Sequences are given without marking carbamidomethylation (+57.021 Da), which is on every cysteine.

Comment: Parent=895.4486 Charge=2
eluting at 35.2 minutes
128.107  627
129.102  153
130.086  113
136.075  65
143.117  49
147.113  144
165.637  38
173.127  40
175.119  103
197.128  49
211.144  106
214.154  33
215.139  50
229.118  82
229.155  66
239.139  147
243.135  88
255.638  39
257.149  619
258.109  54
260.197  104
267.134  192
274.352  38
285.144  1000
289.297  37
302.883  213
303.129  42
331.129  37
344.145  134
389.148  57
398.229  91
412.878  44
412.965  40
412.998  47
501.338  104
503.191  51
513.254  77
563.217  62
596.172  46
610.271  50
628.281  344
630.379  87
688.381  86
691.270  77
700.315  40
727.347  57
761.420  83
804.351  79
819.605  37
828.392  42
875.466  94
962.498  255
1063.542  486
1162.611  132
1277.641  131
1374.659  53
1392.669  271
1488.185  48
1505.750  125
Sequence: (+42.01)-LELDDVTSNMEQIIK
Match probability: 0.75
Alternative assignments: other (0.25)
Neutral mass: 1788.883 Da
Fragment annotation: 128.107 [a1+]; 129.102 [y1-H2O+]; 130.086 [y1-NH3+]; 147.113 [y1+]; 215.139 [internal-EL-CO]; 229.118 [internal-LD]; 243.135 [internal-EL]; 257.149 [a2+]; 258.109 [internal-EQ]; 260.197 [y2+]; 267.134 [b2-H2O+]; 285.144 [b2+]; 303.129 [internal-TSN]; 344.145 [internal-LDD]; 389.148 [internal-MEQ]; 398.229 [b3+]; 501.338 [y4+]; 503.191 [internal-NMEQ]; 513.254 [b4+]; 610.271 [b5-H2O+]; 628.281 [b5+]; 630.379 [y5+]; 727.347 [b6+]; 761.420 [y6+]; 828.392 [b7+]; 875.466 [y7+]; 962.498 [y8+]; 1063.542 [y9+]; 1162.611 [y10+]; 1277.641 [y11+]; 1374.659 [y12-H2O+]; 1392.669 [y12+]; 1505.750 [y13+]

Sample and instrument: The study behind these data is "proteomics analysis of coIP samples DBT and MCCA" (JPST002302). The specimen is from Mus musculus. Experimental condition: genotype: wild type; treatment: IgG control pull-down. For digestion, trypsin was used. Instrument and fragmentation method: Q Exactive, HCD.